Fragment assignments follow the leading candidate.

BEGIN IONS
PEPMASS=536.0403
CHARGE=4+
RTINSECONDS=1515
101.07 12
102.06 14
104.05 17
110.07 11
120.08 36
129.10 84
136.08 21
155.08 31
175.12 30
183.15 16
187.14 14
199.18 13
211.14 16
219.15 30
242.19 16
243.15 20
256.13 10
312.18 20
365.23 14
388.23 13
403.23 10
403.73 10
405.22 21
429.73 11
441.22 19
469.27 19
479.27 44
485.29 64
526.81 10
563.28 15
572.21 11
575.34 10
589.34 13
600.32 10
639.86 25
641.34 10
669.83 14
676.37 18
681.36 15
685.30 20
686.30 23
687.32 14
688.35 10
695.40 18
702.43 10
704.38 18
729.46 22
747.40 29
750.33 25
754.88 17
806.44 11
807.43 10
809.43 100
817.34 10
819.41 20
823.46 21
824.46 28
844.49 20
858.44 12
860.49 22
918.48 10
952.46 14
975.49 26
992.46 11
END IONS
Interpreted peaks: 175.12: y1, 312.18: y2, 441.22: y3, 641.34: y5, 809.43: y7, 405.22: y7(2+), 469.27: y8(2+), 575.34: y10(2+), 639.86: y11(2+), 681.36: y17(3+), 750.33: b6, 992.46: b8, 975.49: b17-NH3(2+), 256.13: int PAS, 102.06: imm. E, 110.07: imm. H, 136.08: imm. Y
Plausible peptides:
* VDEKDYIEVLKPASIEHR, 0.99
Calculated monoisotopic mass: 2140.1164 Da; Bonds covered: 10 of 17
Likely co-fragmented peptide: DGHFDLMTSDPAAAR [z=3] - 388.23: y4, 485.29: y5, 572.21: b5, 600.32: y6, 685.30: b6

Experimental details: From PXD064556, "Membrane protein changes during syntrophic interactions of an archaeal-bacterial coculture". The study's record names Nitratidesulfovibrio vulgaris str. Hildenborough and Methanococcus maripaludis S2. Sample details: material: whole cells; medium: CCMA medium, anaerobic, 37 °C; time: stationary phase. Protease used: trypsin. Precursors were fragmented using HCD; instrument: Orbitrap Exploris 480.